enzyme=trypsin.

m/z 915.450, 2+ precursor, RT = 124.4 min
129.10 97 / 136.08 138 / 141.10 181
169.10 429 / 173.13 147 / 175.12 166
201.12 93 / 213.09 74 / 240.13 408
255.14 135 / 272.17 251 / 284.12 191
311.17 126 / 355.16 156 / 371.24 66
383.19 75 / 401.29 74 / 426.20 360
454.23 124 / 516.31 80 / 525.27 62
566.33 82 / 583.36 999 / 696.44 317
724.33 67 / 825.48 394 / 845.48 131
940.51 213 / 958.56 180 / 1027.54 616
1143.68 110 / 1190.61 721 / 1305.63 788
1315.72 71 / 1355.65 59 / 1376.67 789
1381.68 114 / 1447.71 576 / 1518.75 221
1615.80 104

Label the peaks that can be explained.
175.12,y1 +R
272.17,y2 +P
583.36,y5 +PTL
696.44,y6 +I
825.48,y7 +E
940.51,y8 +D
1027.54,y9 +S
1190.61,y10 +Y
1305.63,y11 +D
1376.67,y12 +A
1447.71,y13 +A
1518.75,y14 +A
1615.80,y15 +P
383.19,b4
454.23,b5 +A
525.27,b6 +A
255.14,y2-17
566.33,y5-17
141.10,internal-PA-28
169.10,internal-PA
213.09,internal-DP
240.13,internal-PAA
284.12,internal-DPA
311.17,internal-PAAA
355.16,internal-DPAA
426.20,internal-PAAAD
136.08,Y immonium

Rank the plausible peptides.
#1 VDPAAADYSDEIPTLPR - 99%

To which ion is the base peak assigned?
m/z 583.36 is identified as y5, representing the last 5 residues (PTLPR), charge 1+.

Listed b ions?
b4, b5 and b6.

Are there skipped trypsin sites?
No missed cleavages.